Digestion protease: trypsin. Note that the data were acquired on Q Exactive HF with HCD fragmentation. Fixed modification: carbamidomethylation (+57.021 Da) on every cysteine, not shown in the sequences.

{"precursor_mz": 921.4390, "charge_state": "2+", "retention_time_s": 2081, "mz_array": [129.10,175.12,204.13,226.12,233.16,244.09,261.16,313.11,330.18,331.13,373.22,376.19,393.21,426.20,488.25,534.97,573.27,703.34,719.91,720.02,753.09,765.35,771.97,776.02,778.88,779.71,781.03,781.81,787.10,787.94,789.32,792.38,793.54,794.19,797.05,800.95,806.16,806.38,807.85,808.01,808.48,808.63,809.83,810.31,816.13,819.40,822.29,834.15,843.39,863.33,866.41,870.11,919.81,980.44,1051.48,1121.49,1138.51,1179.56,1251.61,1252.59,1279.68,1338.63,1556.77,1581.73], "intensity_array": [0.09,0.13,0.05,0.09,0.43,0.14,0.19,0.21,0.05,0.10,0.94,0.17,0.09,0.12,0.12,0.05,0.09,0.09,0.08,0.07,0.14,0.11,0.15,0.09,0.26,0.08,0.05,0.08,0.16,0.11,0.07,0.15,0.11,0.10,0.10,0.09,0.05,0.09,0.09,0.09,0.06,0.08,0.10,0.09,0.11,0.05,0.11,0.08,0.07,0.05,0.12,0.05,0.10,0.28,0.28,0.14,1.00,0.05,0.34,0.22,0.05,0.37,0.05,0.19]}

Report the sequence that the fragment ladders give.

The precursor is at m/z 921.4390, its charge is 2+, and its neutral mass is 1840.863 Da.

y-ion series, C-terminus onward, starting at 19.018 (water plus a proton):
y1 175.12: +156.10 = R
y3 373.22: +198.10 = tentatively P + T, order unknown
y4 488.25: +115.03 = D
y6 765.35: +277.10 = tentatively N + Y, order unknown
y7 866.41: +101.06 = T
y8 980.44: +114.03 = N
y9 1051.48: +71.04 = A
y10 1138.51: +87.03 = S
y11 1251.61: +113.10 = L/I
y12 1338.63: +87.02 = S
y14 1581.73: +243.10 = tentatively D + Q, or E + N, or G + W, order unknown
Step from the final y ion to the whole peptide (MH+): 260.14 = tentatively F + L/I, order unknown

The b ions, taken from the N-terminus, build up from a proton (1.007):
b2 261.16: +260.15 = tentatively F + L/I, order unknown
b3 376.19: +115.03 = D

Given the precursor mass, the b ion at 376.19 and the y ion at 1338.63 break bonds that are 128.06 apart: Q

What the steps support is (260.15 Da)DQSLSANT(277.10 Da)D(198.10 Da)R; they leave the rest open. Mass does not tell L from I, so L stands for either.

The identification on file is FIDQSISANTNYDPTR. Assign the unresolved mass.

- FI: calculated 260.152, observed 260.15
- NY: calculated 277.106, observed 277.10
- PT: calculated 198.100, observed 198.10
The whole peptide comes to 1840.859 Da, against 1840.863 measured.

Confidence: near certain, 99%
Ions assigned: 175.12 = y1, 373.22 = y3, 488.25 = y4, 765.35 = y6, 866.41 = y7, 980.44 = y8, 1051.48 = y9, 1138.51 = y10, 1251.61 = y11, 1338.63 = y12, 1581.73 = y14, 261.16 = b2, 376.19 = b3, 1121.49 = y10-17, 573.27 = b5-18, 233.16 = a2, 244.09 = internal DQ, 313.11 = internal DQS-18, 331.13 = internal DQS